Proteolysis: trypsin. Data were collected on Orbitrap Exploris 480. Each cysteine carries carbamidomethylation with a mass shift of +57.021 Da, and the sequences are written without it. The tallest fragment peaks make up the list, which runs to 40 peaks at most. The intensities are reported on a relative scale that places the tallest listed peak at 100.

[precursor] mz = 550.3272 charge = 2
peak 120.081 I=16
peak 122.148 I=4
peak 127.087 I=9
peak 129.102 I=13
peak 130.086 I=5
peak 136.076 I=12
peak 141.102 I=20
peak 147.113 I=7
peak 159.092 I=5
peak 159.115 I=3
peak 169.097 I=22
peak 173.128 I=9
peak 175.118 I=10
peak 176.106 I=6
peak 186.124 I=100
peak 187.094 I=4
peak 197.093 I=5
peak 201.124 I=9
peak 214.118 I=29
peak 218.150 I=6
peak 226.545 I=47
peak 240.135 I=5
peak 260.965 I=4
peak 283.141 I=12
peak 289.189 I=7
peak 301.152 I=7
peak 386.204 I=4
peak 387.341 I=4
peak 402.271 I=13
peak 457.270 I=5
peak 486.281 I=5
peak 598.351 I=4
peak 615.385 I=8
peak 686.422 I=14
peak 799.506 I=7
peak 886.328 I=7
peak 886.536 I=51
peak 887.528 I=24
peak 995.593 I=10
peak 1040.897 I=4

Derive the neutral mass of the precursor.
1098.640 Da; that is (m/z − 1.00728) times 2.

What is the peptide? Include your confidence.
NVSLANVLAAK [near certain, 99%]

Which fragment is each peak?
129.102: y1-18, 130.086: y1-17, 147.113: y1, 186.124: a2, 197.093: b2-17, 201.124: y2-17, 214.118: b2, 218.150: y2, 283.141: b3-18, 289.189: y3, 301.152: b3, 386.204: internal SLAN, 402.271: y4, 598.351: y6-17, 615.385: y6, 686.422: y7, 799.506: y8, 886.536: y9

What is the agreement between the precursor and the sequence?
Computed m/z 550.3271, giving +0.1 ppm error.

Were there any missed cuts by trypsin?
None present.

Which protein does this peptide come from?
Dipeptidyl peptidase 3 (FOMPIDRAFT_1021141, S8ELQ5, Fomitopsis schrenkii), residues 399 to 409.

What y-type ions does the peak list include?
y1, y2, y3, y4, y6, y7, y8 and y9.